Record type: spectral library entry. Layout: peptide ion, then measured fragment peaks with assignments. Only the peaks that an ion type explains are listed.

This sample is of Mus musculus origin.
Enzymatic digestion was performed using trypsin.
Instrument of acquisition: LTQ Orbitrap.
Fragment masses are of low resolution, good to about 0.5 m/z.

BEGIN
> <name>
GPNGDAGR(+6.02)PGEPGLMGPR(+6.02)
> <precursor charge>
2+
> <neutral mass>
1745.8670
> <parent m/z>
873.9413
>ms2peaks
654.1	100 y13++
702.5	5 y14-H2O++
731.4	11 b8
733.5	42 y7
734.5	9 y7 isotope
739.9	3 y15++
797.0	3 y16++
844.2	3 y8-H2O
996.4	2 b11-H2O
997.5	5 b11-NH3
1014.4	29 b11
1015.4	6 b11 isotope
1016.5	24 y10
1017.6	9 y10 isotope
1412.5	4 b15
END
How sure: firm, 99%

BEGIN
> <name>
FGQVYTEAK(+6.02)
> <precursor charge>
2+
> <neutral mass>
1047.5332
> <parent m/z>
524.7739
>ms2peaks
224.3	8 y2
316.0	4 b3-NH3
333.1	27 b3
353.2	8 y3
404.1	20 a4
413.7	48 y7-H2O++
422.8	24 y7++
432.2	23 b4
433.3	4 b4 isotope
454.2	28 y4
515.6	100 precursor-H2O++
595.4	5 b5
617.3	96 y5
618.4	6 y5 isotope
696.2	5 b6
716.2	88 y6
717.3	6 y6 isotope
825.3	8 b7
827.4	5 y7-NH3
844.3	33 y7
901.4	21 y8
END
How sure: firm, 99%

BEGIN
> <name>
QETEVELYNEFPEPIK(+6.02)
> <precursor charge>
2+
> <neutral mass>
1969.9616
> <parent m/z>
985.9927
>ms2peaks
570.3	22 b5-NH3
587.3	13 b5
589.2	100 y5
698.3	13 b6-H2O
699.1	22 b6-NH3
736.3	73 y6
811.3	23 b7-H2O
812.1	30 b7-NH3
829.3	23 b7
865.3	20 y7
974.2	12 b8-H2O
976.9	56 precursor-H2O++
1142.6	93 y9
1217.4	23 b10-H2O
1218.3	46 b10-NH3
1235.4	13 b10
1255.6	56 y10
1364.5	42 b11-H2O
1365.4	23 b11-H2O isotope
1382.2	56 b11
1384.6	63 y11
1483.5	25 y12
1608.4	35 b13
1713.6	14 y14
1800.5	11 b15-H2O
1818.5	40 b15
END
How sure: firm, 99%